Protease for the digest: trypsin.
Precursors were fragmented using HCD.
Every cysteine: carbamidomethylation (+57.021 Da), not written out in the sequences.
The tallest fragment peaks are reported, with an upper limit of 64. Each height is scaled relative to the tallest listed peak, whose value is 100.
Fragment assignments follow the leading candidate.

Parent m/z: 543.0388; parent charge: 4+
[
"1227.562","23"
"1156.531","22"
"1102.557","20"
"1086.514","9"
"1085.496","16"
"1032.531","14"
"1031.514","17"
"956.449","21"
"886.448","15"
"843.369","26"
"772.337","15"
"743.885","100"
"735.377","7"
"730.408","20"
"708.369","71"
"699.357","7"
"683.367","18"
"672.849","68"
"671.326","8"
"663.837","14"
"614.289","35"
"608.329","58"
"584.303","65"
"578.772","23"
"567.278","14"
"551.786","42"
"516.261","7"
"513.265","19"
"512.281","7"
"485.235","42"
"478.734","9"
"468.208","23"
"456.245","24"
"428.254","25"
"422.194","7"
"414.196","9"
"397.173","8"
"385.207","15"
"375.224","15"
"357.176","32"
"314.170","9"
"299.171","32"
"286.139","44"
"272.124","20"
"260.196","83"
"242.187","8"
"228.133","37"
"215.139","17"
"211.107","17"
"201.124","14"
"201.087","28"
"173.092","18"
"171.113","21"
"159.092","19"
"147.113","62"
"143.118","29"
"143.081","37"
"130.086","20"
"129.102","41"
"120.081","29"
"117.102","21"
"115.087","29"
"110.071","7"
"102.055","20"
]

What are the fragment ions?
147.113 (y1+ +K), 260.196 (y2+ +I), 375.224 (y3+ +D), 512.281 (y4+ +H), 1031.514 (y8+), 516.261 (y8++), 1102.557 (y9+ +A), 551.786 (y9++), 608.329 (y10++ +L), 672.849 (y11++ +E), 708.369 (y12++ +A), 743.885 (y13++ +A), 886.448 (y16++ +DAV), 228.133 (b2+ +VQ), 299.171 (b3+ +A), 513.265 (b5+ +VD), 584.303 (b6+ +A), 683.367 (b7+ +V), 129.102 (y1-H2O+), 130.086 (y1-NH3+), 242.187 (y2-H2O+), 663.837 (y11-H2O++), 699.357 (y12-H2O++), 735.377 (y13-NH3++), 211.107 (b2-NH3+), 567.278 (b6-NH3+), 115.087 (int(AA-CO)), 143.081 (int(AA)), 143.118 (int(AV-CO)), 171.113 (int(AV)), 173.092 (int(AE-CO)), 201.087 (int(AE)), 272.124 (int(AAE)), 286.139 (int(AVD)), 314.170 (int(AEL)), 357.176 (int(AVDA)), 385.207 (int(VDAV)), 414.196 (int(QAVD)), 102.055 (E immonium), 110.071 (H immonium)

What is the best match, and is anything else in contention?
VQAVDAVAAELAAERYHDIK
How sure: 99%

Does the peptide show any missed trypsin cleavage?
The missed-cleavage count is 1, with no cut after R15.

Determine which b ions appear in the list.
b2, b3, b5, b6 and b7.

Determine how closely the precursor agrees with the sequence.
Calculated m/z: 543.0379; error: +1.6 ppm.